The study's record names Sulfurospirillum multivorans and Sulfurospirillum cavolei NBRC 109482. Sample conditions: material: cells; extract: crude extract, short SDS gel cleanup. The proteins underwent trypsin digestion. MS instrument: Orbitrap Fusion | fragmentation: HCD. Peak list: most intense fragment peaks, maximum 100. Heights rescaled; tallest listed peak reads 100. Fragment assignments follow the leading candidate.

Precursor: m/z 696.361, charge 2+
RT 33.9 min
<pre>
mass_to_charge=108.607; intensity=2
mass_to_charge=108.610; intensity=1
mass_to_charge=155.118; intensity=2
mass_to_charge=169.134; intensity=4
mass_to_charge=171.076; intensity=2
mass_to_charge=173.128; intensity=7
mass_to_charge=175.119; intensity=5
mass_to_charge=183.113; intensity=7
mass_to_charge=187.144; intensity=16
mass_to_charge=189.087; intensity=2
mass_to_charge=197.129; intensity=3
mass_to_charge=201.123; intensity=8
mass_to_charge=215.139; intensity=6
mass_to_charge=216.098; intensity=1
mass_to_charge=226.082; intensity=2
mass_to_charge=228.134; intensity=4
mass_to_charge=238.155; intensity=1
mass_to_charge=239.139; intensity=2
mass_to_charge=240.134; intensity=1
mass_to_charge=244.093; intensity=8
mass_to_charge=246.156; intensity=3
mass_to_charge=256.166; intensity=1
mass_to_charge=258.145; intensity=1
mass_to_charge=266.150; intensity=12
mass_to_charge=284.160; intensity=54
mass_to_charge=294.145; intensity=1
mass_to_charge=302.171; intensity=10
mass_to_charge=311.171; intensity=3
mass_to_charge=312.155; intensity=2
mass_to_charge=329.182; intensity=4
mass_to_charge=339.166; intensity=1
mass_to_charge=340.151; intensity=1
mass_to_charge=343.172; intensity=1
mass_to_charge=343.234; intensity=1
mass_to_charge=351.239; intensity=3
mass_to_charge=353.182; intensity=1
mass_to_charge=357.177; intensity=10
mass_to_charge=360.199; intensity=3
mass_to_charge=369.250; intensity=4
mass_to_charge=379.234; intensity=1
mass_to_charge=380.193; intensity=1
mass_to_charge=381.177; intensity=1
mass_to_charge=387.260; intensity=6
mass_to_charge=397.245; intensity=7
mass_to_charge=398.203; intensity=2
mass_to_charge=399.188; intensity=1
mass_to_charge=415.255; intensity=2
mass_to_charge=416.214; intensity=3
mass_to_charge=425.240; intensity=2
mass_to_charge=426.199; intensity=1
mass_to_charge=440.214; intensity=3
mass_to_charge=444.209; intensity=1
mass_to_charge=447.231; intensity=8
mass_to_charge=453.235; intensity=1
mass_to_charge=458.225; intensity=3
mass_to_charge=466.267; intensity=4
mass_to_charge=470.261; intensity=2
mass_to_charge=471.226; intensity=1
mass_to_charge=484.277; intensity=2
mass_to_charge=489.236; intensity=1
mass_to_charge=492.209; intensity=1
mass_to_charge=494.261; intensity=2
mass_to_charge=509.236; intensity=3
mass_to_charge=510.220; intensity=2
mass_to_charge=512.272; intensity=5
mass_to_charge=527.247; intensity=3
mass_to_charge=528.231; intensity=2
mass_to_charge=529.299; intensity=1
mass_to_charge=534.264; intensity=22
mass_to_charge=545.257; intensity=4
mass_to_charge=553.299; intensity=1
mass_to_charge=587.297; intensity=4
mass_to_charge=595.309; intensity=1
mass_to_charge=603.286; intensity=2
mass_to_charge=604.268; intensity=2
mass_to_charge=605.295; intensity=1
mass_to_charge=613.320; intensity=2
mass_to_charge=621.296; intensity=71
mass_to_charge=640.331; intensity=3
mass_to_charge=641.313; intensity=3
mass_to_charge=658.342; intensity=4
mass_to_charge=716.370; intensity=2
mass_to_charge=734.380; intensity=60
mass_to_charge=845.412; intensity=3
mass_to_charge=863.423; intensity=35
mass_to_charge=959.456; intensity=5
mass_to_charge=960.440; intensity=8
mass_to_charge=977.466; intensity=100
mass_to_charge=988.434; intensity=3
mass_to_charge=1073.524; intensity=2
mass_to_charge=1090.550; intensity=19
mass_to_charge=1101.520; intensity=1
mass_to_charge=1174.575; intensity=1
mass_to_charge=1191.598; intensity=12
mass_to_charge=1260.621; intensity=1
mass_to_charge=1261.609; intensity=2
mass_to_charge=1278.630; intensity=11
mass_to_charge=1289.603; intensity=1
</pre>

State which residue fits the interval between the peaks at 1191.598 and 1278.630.
Observed difference: 87.032. Matching residue: serine (S). Residue mass: 87.032.

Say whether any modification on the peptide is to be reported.
Nope.

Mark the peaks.
171.076 [int(ST-H2O)] | 173.128 [a2] | 175.119 [y1] | 183.113 [b2-H2O] | 187.144 [int(TI-CO)] | 189.087 [int(ST)] | 197.129 [int(TI-H2O)] | 201.123 [b2] | 215.139 [int(TI)] | 216.098 [int(NE-CO)] | 226.082 [int(NE-H2O)] | 228.134 [int(IN)] | 244.093 [int(NE)] | 246.156 [y2] | 284.160 [b3-H2O] | 302.171 [b3] | 311.171 [int(TIN-H2O)] | 329.182 [int(TIN)] | 339.166 [int(INE-H2O)] | 343.172 [y3-NH3] | 357.177 [int(INE)] | 360.199 [y3] | 387.260 [a4] | 397.245 [b4-H2O] | 415.255 [b4] | 416.214 [int(STIN)] | 444.209 [int(NELS)] | 447.231 [y4] | 458.225 [int(TINE)] | 470.261 [int(INEL)] | 489.236 [y9++] | 512.272 [b5-NH3] | 529.299 [b5] | 534.264 [y5] | 587.297 [y11-H2O++] | 603.286 [y6-H2O] | 604.268 [y6-NH3] | 621.296 [y6] | 640.331 [b6-H2O] | 641.313 [b6-NH3] | 658.342 [b6] | 716.370 [y7-H2O] | 734.380 [y7] | 845.412 [y8-H2O] | 863.423 [y8] | 959.456 [y9-H2O] | 960.440 [y9-NH3] | 977.466 [y9] | 1073.524 [y10-NH3] | 1090.550 [y10] | 1174.575 [y11-NH3] | 1191.598 [y11] | 1260.621 [y12-H2O] | 1261.609 [y12-NH3] | 1278.630 [y12]

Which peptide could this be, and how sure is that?
ISTINELSSSNAR
Chance of being right: 99%

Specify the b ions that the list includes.
b2, b3, b4, b5 and b6.

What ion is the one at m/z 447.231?
At m/z 447.231 the ion is y4, which denotes the last 4 residues (SNAR), charge 1+.

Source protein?
Chemotaxis protein (CFH80_07305, A0A2D3W3M0, Sulfurospirillum cavolei), residues 495 to 507; number of other genes with the same peptide: 1.